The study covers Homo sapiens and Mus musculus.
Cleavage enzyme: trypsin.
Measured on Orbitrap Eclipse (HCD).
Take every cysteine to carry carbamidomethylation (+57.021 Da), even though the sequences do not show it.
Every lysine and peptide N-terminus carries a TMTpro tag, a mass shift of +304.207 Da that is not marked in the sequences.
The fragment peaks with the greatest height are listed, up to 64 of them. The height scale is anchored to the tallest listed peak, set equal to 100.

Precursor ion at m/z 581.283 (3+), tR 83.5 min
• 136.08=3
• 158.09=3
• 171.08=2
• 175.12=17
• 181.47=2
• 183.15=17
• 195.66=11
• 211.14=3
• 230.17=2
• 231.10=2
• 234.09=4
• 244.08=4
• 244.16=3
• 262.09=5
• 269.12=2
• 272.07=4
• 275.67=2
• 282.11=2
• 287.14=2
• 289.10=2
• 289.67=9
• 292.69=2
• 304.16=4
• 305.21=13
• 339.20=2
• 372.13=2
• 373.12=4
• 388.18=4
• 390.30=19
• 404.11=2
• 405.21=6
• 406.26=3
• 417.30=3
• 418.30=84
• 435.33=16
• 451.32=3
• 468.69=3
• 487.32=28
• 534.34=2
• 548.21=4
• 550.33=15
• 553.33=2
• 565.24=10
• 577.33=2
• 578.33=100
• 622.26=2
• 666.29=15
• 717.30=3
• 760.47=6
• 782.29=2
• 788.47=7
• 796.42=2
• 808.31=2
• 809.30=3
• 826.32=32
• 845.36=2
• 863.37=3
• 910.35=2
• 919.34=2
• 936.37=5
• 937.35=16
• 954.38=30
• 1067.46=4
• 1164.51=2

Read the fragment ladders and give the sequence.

From precursor m/z 581.283 and charge 3+, the neutral mass comes to 1740.827 Da.

y-ion ladder, read starting at the C-terminus, from H2O plus a proton (19.018):
y1 175.12: +156.10 = R
y2 304.16: +129.04 = E
y3 405.21: +101.05 = T
y4 565.24: +160.03 = C(+57.02)
y5 666.29: +101.05 = T
y6 826.32: +160.03 = C(+57.02)
y7 954.38: +128.06 = Q
y8 1067.46: +113.08 = L/I
y9 1164.51: +97.05 = P
From the last y ion up to MH+: 577.32 = possibly C(+57.02) + L/I, or S + W, after taking off the terminal +304.21 (order not shown)

b series, read from the N-terminus, beginning at a proton (1.007):
b1 418.30: +417.29 = L/I with the terminal +304.21
b2 578.33: +160.03 = C(+57.02)
b4 788.47: +210.14 = possibly L/I + P (order not shown)

So the match is ICPLQCTCTER, and its mass works out to 1740.828 Da. Note that the steps do not separate L from I.

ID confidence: firm, 99%
Fragment matches:
| m/z | ion |
|---|---|
| 175.12 | y1 |
| 304.16 | y2 |
| 405.21 | y3 |
| 565.24 | y4 |
| 666.29 | y5 |
| 826.32 | y6 |
| 954.38 | y7 |
| 1067.46 | y8 |
| 1164.51 | y9 |
| 418.30 | b1 |
| 578.33 | b2 |
| 788.47 | b4 |
| 158.09 | y1-NH3 |
| 287.14 | y2-NH3 |
| 388.18 | y3-NH3 |
| 548.21 | y4-NH3 |
| 808.31 | y6-H2O |
| 809.30 | y6-NH3 |
| 936.37 | y7-H2O |
| 937.35 | y7-NH3 |
| 468.69 | y7-H2O++ |
| 390.30 | a1 |
| 550.33 | a2 |
| 760.47 | a4 |
| 183.15 | internal-PL-CO |
| 211.14 | internal-PL |
| 231.10 | internal-TE |
| 234.09 | internal-CT-CO |
| 244.08 | internal-CT-H2O |
| 262.09 | internal-CT |
| 289.10 | internal-QC |
| 339.20 | internal-PLQ |
| 305.21 | tag ion |